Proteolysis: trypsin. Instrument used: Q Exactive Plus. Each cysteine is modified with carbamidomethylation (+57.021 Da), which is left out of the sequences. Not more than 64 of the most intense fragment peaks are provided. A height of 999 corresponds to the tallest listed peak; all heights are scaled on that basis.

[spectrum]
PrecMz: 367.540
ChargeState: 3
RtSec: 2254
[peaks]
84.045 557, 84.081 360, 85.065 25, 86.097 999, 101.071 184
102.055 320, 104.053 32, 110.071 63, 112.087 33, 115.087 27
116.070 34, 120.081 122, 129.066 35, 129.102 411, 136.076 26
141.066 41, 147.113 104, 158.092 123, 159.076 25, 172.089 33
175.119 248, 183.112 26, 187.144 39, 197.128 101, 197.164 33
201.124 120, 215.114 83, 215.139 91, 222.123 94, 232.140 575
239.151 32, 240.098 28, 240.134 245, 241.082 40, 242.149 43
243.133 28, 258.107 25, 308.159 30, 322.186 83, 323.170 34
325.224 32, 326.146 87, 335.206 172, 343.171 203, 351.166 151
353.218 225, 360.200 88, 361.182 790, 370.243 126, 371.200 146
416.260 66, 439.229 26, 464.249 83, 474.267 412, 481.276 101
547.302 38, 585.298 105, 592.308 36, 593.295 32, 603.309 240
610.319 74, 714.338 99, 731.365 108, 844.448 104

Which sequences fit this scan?
1. QKLQELQ[Deamidated]GR [almost certain, 99%]

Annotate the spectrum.
84.045 is imm. E-H2O; 84.081 is imm. K-NH3; 86.097 is imm. L/I; 101.071 is a1; 102.055 is imm. E; 112.087 is imm. R-NH3; 120.081 is b2-H2O²⁺; 158.092 is y1-NH3; 175.119 is y1; 215.114 is y2-NH3; 215.139 is int(EL-CO); 232.140 is y2; 239.151 is b2-H2O; 240.098 is int(QE-H2O); 240.134 is b2-NH3; 242.149 is int(LQ); 243.133 is int(EL); 258.107 is int(QE); 343.171 is y3-H2O; 353.218 is b3-NH3; 361.182 is y3; 370.243 is b3; 474.267 is y4; 481.276 is b4-NH3; 585.298 is y5-H2O; 603.309 is y5; 610.319 is b5-NH3; 714.338 is y6-NH3; 731.365 is y6; 844.448 is y7

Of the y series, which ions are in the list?
y1, y2, y3, y4, y5, y6 and y7.

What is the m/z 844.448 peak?
m/z 844.448 is assigned as y7, that is, the last 7 residues (LQELQGR), charge 1+.